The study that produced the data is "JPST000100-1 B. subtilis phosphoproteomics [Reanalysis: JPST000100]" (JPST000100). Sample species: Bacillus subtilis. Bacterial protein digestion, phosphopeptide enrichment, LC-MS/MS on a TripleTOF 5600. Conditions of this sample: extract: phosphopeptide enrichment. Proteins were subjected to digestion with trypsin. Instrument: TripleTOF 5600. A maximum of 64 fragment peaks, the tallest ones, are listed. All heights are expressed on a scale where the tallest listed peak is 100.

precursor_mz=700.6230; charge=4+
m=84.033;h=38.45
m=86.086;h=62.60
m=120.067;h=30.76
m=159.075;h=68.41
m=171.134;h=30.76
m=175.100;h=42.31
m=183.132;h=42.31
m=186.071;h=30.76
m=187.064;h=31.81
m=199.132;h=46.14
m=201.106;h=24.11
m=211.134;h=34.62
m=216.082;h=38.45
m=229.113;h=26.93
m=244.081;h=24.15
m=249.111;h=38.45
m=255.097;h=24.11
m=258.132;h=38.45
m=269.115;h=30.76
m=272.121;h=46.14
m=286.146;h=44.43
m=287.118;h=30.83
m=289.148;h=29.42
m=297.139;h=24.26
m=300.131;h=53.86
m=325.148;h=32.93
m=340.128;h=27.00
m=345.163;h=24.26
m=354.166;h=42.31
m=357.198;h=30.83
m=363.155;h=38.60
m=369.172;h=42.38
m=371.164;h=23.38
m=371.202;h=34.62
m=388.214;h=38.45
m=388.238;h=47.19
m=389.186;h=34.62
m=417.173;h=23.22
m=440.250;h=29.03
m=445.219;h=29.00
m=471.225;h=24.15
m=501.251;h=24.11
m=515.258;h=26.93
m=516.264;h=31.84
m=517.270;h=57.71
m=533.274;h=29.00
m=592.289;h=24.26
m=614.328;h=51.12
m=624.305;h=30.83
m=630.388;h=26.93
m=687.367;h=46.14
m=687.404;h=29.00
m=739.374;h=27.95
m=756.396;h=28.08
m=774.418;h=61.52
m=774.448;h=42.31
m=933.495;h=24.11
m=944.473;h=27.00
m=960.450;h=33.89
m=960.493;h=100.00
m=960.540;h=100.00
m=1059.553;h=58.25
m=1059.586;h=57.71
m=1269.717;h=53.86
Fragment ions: 388.238 = y3 +VNR | 517.270 = y4 +E | 687.367 = y6 +GL | 774.418 = y7 +S | 960.493 = y9 +GE | 1059.553 = y10 +V | 1269.717 = y12 +PL | 371.202 = y3-NH3 | 756.396 = y7-H2O | 933.495 = y19-NH3++ | 614.328 = b6-H2O
Proposed sequence: VVANTFVWTGGVQGNPLVGESGLEVNR
How sure: tentative, 60%
Neutral mass: 2798.463 Da